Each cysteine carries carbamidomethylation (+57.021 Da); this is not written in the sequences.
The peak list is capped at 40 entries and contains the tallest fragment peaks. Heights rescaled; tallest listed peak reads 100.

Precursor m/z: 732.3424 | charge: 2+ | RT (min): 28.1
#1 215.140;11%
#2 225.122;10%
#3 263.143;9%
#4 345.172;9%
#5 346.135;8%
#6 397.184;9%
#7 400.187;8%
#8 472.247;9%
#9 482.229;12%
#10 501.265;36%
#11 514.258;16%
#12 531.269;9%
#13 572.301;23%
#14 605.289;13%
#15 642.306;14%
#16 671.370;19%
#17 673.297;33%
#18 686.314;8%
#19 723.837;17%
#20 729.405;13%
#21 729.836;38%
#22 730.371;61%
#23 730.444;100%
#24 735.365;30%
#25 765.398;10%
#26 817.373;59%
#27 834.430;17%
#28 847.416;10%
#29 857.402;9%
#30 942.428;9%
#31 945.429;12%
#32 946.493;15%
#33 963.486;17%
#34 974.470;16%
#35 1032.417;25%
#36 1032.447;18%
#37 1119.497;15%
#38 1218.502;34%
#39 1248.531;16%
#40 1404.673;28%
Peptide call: DVADRDSESGWVK, probability 0.60
Neutral mass: 1462.670 Da
Fragment annotation: 1218.502 (b11), 1032.417 (b10), 723.837 (precursor-NH3++), 472.247 (y4-NH3)

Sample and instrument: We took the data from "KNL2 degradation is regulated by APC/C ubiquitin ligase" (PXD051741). Sample origin: Arabidopsis thaliana. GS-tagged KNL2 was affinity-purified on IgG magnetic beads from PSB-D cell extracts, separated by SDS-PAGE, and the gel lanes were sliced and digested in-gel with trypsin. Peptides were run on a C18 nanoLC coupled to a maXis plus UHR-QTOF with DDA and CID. Conditions of this sample: extract: IgG bead affinity purification, in-gel tryptic digest. Digested with trypsin. Analysis was carried out on maXis.